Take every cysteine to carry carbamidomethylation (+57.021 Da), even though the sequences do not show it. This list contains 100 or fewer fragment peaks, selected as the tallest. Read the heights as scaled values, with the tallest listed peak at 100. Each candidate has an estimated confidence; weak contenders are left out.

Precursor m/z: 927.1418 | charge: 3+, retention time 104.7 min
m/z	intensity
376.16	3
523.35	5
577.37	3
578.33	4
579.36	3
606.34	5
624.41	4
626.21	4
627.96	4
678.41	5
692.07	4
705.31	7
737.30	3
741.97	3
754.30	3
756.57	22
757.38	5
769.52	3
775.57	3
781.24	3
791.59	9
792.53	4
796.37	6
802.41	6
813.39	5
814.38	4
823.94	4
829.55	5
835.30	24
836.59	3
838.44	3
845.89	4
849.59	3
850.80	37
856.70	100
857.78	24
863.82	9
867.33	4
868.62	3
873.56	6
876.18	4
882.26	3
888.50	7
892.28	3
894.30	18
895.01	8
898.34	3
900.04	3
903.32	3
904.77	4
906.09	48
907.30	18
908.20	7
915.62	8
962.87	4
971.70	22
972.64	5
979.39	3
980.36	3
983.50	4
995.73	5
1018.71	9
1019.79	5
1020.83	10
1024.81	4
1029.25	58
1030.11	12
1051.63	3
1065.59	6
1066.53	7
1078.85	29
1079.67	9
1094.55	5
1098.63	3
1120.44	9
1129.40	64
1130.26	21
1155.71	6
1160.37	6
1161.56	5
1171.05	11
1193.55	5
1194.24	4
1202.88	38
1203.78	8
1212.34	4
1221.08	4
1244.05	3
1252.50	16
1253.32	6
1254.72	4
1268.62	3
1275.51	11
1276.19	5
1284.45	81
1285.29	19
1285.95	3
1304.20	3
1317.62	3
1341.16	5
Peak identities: 577.37 -> y5 | 678.41 -> y6 | 791.59 -> y7 | 1018.71 -> y9 | 1155.71 -> y10 | 1254.72 -> y11 | 756.57 -> y13(2+) | 971.70 -> y17(2+) | 1029.25 -> y18(2+) | 1078.85 -> y19(2+) | 1129.40 -> y20(2+) | 1202.88 -> y21(2+) | 1284.45 -> y22(2+) | 856.70 -> y22(3+) | 894.30 -> y23(3+) | 376.16 -> b3 | 523.35 -> b4 | 624.41 -> b5 | 838.44 -> b7 | 1066.53 -> b9 | 1268.62 -> b11 | 1252.50 -> b22(2+) | 792.53 -> y7 M+1 | 1019.79 -> y9 M+1
ID: VLYM(+15.99)TVDEVSDEKVHNIITTLSEK
Certainty: 99%
Modified residues: oxidation on M4
Monoisotopic mass: 2778.3997 Da
Mass error: +1.4 ppm
Matched intensity: 49%
Cleavages seen: 16 of 23
Protein match: Phosphoribosylformylglycinamidine synthase subunit PurS (purS, A0A8G2HZG4)
Location: 42-65
Neutral mass: 2778.404 Da

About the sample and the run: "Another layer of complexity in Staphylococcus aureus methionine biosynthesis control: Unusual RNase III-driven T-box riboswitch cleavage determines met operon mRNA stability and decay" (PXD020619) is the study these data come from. Source organism: Staphylococcus aureus subsp. aureus str. Newman. Sample conditions: strain: Newman; material: cells; medium: chemically defined medium without methionine; treatment: methionine addition after methionine deprivation; dose: 10 mM methionine; time: 60 min after methionine addition; method: Orbitrap Elite, label-free. The proteins had been digested by trypsin. Fragmentation was done with CID. Low-resolution MS/MS; allow 0.5 m/z on fragment masses.